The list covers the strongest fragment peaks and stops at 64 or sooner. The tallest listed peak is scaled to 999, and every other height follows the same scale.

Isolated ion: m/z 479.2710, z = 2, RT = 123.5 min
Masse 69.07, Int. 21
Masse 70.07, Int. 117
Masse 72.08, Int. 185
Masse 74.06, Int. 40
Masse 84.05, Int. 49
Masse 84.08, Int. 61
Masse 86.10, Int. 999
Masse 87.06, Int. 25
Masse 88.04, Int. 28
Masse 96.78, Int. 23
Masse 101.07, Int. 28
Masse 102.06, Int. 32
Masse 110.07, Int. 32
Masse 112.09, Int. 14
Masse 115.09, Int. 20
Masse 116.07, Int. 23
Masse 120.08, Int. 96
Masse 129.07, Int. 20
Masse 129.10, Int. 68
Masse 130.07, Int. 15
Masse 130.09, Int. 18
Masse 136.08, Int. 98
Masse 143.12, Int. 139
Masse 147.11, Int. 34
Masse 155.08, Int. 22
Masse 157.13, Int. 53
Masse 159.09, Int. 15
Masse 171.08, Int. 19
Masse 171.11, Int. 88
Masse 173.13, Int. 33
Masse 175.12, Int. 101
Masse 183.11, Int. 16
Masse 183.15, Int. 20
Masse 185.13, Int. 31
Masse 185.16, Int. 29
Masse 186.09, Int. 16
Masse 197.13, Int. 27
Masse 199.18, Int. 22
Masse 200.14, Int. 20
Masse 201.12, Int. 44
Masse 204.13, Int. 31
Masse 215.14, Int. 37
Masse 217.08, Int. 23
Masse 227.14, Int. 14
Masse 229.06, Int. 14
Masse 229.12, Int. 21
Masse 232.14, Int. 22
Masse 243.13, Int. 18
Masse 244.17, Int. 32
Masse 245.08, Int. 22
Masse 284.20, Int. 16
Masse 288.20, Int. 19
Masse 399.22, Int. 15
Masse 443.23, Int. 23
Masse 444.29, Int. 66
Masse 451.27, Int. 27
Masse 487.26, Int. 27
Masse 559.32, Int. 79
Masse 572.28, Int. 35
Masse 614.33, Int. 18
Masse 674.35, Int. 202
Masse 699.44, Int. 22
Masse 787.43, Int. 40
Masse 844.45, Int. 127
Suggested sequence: LGIDDGLVR
How sure: near certain
Molecular formula: C41H72N12O14 | Monoisotopic mass: 956.5291 Da | Error: -1.7 ppm | Matched intensity: 59% | Cleavages seen: 6 of 8 | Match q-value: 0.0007 | Precursor neutral mass: 956.527 Da | Order not shown by the fragments: G6-V8
Matched peaks: {"Imm-L/I": 86.10, "y6": 674.35, "Imm-V": 72.08, "a2": 143.12, "y8": 844.45, "y1": 175.12, "b2": 171.11, "y5": 559.32, "y4": 444.29, "int(ID-28)": 201.12, "y7": 787.43, "Imm-D": 88.04, "int(ID)": 229.12, "b3": 284.20, "b4": 399.22, "Imm-R-17": 112.09}

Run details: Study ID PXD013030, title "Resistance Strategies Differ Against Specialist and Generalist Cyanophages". Conditions of this sample: organism: Synechococcus; treatment: cyanophage infection. Proteins were cut into peptides with trypsin. Spectra were recorded on Q Exactive using HCD fragmentation.